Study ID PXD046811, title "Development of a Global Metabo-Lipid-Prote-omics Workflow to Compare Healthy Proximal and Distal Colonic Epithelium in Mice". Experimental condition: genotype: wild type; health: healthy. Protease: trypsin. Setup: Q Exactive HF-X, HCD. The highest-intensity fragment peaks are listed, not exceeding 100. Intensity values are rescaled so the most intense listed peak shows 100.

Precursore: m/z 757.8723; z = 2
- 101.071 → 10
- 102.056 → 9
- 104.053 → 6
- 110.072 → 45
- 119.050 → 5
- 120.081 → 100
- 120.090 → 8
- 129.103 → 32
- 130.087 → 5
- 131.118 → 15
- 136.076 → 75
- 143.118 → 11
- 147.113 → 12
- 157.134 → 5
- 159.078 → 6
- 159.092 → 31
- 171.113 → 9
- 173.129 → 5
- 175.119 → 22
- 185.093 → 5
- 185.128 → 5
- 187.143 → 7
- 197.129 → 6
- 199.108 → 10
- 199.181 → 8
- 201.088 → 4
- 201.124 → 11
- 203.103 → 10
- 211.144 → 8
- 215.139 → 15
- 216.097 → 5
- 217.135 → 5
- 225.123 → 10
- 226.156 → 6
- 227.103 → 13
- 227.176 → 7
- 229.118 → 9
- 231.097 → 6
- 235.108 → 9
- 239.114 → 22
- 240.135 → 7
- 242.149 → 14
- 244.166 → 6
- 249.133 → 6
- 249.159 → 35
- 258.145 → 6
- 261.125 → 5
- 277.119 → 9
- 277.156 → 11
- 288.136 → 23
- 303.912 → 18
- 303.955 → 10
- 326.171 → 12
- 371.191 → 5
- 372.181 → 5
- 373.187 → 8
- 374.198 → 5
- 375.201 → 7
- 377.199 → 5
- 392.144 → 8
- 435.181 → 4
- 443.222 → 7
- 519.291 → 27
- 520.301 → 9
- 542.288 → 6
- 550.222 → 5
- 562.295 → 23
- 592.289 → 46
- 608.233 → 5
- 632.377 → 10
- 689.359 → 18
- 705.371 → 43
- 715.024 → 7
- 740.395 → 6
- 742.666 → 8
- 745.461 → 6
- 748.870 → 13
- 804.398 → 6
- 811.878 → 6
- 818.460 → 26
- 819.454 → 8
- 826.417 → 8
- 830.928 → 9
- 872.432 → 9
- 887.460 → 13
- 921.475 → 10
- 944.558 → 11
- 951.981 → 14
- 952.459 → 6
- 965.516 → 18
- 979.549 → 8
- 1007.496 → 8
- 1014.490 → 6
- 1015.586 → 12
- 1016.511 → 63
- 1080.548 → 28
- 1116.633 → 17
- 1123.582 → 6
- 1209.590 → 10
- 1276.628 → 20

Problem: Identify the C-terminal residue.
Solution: Arginine (R)

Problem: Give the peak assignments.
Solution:
| m/z | ion |
|---|---|
| 175.119 | y1 |
| 377.199 | y3 |
| 592.289 | y5 |
| 705.371 | y6 |
| 818.460 | y7 |
| 965.516 | y8 |
| 1080.548 | y9 |
| 1209.590 | y10 |
| 159.078 | b2 |
| 435.181 | b4 |
| 550.222 | b5 |
| 288.136 | b3-H2O |
| 748.870 | parent-H2O++ |
| 392.144 | int(FED) |
| 101.071 | imm. Q |
| 102.056 | imm. E |
| 104.053 | imm. M |
| 120.081 | imm. F |

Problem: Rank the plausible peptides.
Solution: ASFEDFIISQMAR (prob. 0.99)

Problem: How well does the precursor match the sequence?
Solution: m/z (calc) = 757.8690; error = +4.3 ppm.

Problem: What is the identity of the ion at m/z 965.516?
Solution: m/z 965.516, ion y8, the last 8 residues (FIISQMAR), charge 1+.